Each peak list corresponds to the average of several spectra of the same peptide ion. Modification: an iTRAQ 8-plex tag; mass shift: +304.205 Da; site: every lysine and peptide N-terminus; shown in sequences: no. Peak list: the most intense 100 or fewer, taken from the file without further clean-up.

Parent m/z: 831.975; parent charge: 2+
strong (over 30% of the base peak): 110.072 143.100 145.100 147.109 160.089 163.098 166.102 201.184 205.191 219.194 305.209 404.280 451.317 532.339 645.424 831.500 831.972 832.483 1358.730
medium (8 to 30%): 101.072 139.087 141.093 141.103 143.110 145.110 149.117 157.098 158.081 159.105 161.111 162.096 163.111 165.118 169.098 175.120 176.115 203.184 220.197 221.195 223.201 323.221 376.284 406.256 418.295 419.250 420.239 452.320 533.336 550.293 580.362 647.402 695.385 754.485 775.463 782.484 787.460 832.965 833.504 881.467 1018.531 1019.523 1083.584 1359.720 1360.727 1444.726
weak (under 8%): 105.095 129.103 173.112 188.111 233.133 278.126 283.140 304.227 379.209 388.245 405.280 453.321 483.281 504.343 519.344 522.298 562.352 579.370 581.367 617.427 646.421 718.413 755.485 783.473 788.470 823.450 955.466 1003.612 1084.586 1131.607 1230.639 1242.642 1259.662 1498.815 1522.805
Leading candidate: VQLHWDEK
P(correct): 0.99
Calculated monoisotopic mass: 1661.9351 Da
Matched intensity: 29%
Protein: Leucine--tRNA ligase (leuS, P07813)
Ion assignments:
m/z 451.317: y1
m/z 580.362: y2
m/z 695.385: y3
m/z 881.467: y4
m/z 1018.531: y5
m/z 1131.607: y6
m/z 1259.662: y7
m/z 404.280: b1
m/z 532.339: b2
m/z 645.424: b3
m/z 782.484: b4
m/z 1083.584: b6
m/z 562.352: y2-H2O
m/z 1242.642: y7-NH3
m/z 376.284: a1
m/z 504.343: a2
m/z 617.427: a3
m/z 754.485: a4
m/z 823.450: parent-NH3^2
m/z 831.972: parent^2
m/z 379.209: int. QLH
m/z 101.072: imm Q
m/z 110.072: imm H
m/z 305.209: intact tag
m/z 405.280: b1 13C
m/z 452.320: y1 13C
m/z 453.321: y1 13C2
m/z 533.336: b2 13C
m/z 581.367: y2 13C
m/z 646.421: b3 13C
m/z 755.485: a4 13C
m/z 1019.523: y5 13C
m/z 1084.586: b6 13C

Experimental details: The sample derives from Escherichia coli. Fragmentation was carried out by HCD.